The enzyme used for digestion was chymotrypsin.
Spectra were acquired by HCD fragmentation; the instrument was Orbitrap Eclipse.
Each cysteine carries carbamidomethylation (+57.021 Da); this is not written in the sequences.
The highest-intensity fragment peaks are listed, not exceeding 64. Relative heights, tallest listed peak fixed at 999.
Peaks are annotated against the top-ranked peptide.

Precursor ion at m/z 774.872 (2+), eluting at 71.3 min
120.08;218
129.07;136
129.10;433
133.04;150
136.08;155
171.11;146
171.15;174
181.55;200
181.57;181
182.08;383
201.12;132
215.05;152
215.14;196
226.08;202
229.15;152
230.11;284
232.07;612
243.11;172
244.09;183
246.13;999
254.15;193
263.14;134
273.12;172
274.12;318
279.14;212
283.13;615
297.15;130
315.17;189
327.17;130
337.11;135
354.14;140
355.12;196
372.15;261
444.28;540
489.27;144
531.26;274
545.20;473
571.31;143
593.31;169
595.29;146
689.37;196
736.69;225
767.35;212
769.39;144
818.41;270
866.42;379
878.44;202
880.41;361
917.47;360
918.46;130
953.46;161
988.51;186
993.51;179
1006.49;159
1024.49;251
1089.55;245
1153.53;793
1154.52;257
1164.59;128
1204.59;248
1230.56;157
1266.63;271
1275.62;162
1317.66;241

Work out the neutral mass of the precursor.
1547.729 Da, found by subtracting 1.00728 from the m/z and multiplying the difference by 2.

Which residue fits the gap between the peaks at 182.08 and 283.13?
The residue mass of threonine (T) is 101.05, which matches the gap of 101.05.

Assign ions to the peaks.
mz,ion
133.04,a1
136.08,Imm-Y
182.08,y1
246.13,a2
274.12,b2
283.13,y2
767.35,b7
866.42,b8
953.46,b9
1006.49,b10-H2O
1024.49,b10
1089.55,y10
1153.53,b11
1266.63,b12
1275.62,y12

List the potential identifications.
CIGEVAHVSAEITY (99%)
Likely interfering peptide: ACLDTAVENMPSLK, 2+, precursor 774.87. Ions: b2 232.07, y4 444.28, y6 689.37, y7 818.41, y8 917.47, y9 988.51, y11 1204.59